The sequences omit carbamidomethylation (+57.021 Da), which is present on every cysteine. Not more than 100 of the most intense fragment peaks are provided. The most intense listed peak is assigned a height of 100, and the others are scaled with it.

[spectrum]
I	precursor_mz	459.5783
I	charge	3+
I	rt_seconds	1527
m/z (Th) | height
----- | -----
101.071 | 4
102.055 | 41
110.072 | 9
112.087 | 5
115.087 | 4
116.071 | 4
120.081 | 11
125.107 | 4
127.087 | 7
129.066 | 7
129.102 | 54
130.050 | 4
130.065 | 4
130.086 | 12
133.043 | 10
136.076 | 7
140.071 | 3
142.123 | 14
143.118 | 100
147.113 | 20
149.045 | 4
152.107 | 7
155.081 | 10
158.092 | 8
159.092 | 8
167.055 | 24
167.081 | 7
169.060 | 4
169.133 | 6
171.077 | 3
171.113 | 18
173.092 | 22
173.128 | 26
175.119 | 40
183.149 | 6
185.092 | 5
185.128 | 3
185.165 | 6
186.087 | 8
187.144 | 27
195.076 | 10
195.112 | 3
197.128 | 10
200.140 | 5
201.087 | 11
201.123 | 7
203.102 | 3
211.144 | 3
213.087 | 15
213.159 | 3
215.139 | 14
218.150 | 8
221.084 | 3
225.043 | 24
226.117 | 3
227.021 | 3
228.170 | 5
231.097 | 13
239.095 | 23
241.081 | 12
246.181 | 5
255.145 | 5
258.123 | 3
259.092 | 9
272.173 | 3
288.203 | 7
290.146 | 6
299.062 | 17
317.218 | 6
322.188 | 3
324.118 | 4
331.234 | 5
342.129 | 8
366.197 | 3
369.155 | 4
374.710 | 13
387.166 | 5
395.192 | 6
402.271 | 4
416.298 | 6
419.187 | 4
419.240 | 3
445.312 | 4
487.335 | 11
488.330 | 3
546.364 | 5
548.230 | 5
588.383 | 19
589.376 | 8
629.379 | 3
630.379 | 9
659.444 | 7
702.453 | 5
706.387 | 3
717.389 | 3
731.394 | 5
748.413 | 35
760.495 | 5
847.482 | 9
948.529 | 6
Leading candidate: GLEETVCTAKLR
Confidence: 99%
Close rivals: none
PTMs: only the fixed ones; Precursor mass error: +0.1 ppm; Matched intensity: 33%; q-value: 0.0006; Neutral mass: 1375.713 Da; Order taken from the database: G1-L2
Ion assignments:
m/z 143.118: a2
m/z 102.055: imm(E)
m/z 175.119: y1
m/z 748.413: y6
m/z 588.383: y5
m/z 171.113: b2
m/z 374.710: y6^2+
m/z 487.335: y4
m/z 133.043: imm(C(cam))
m/z 847.482: y7
m/z 158.092: y1-NH3
m/z 288.203: y2
m/z 948.529: y8
m/z 416.298: y3
m/z 112.087: imm(R-NH3)
m/z 200.140: y3-NH3^2+
m/z 731.394: y6-NH3
m/z 366.197: y6-NH3^2+

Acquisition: Protein cleavage by trypsin. The method of fragmentation was HCD.